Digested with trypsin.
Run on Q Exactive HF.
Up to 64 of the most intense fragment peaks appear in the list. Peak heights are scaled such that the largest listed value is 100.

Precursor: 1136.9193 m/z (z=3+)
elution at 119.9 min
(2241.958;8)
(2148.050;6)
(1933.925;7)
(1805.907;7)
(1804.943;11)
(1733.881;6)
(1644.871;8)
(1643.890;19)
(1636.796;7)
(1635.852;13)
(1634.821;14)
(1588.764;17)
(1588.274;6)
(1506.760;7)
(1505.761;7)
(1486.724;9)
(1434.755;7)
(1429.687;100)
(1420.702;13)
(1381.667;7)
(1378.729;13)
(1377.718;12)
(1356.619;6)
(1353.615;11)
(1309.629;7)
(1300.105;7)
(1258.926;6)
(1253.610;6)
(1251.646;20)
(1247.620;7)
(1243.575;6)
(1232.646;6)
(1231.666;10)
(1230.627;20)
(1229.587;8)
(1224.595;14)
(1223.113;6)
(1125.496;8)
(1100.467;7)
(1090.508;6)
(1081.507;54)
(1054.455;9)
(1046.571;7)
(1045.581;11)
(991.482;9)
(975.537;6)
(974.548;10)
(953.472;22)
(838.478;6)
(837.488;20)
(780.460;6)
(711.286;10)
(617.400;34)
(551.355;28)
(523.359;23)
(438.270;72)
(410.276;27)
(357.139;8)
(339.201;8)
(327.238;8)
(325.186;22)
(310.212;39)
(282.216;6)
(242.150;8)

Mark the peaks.
mz,ion
242.150,b3
310.212,int IPV
339.201,b4
357.139,int PGSD
410.276,a5
438.270,b5
523.359,a6
551.355,b6
617.400,y5
780.460,y6
837.488,y7
974.548,y8
1045.581,y9
1223.113,y22 2+
1251.646,y23 2+
1377.718,y12
1378.729,y12 M+1
1420.702,y27-H2O 2+
1429.687,y27 2+
1505.761,y13
1506.760,y13 M+1
1634.821,y14
1733.881,y15
1804.943,y16

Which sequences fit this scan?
{"AGIPVIPGSDGPAETLEAVEQFGQAHGYPFIIK": "99%"}

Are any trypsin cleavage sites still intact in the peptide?
No.

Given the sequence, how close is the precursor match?
That is an error of -1.2 ppm, since the calculated m/z is 1136.9207.

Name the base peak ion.
It is y27 2+ at m/z 1429.687: the last 27 residues (PGSDGPAETLEAVEQFGQAHGYPFIIK), charge 2+.